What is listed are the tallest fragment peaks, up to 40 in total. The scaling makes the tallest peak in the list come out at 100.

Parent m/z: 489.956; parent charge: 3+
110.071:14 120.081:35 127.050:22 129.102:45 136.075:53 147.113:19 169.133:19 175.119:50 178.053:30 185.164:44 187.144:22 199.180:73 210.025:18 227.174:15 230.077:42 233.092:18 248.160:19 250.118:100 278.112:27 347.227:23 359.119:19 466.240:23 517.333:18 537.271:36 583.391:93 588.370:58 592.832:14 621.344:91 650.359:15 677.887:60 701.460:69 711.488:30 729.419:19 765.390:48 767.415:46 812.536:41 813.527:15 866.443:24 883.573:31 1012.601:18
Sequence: ILGD(cam)EATKPLVVR [0.65]; alternatively ILGDE(cam)ATKPLVVR [0.25]
Positional isomers that this scan does not fully resolve.
Organism: Amycolatopsis mediterranei
Interpreted peaks for the first candidate: 583.391 [y5], 621.344 [y11²⁺], 199.180 [a2], 677.887 [y12²⁺], 175.119 [y1], 812.536 [y7], 883.573 [y8], 711.488 [y6], 359.119 [internal GD(cam)E], 1012.601 [y9], 227.174 [b2], 592.832 [y10²⁺]

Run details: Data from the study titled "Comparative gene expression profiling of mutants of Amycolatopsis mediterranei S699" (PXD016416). The sample was prepared from Amycolatopsis mediterranei S699. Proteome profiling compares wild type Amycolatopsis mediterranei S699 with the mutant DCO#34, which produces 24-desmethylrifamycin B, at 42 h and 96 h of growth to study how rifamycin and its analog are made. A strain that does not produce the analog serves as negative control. Cells lysed in SDS/DTT buffer with heat-freeze cycles and bead beating, acetone/TCA precipitation, trypsin digestion (in-solution or in-gel), nanoLC C18 reversed-phase with data-dependent MS/MS on an Orbitrap. Experimental condition: material: cells. Digestion of the proteins employed trypsin. MS/MS acquired on Q Exactive.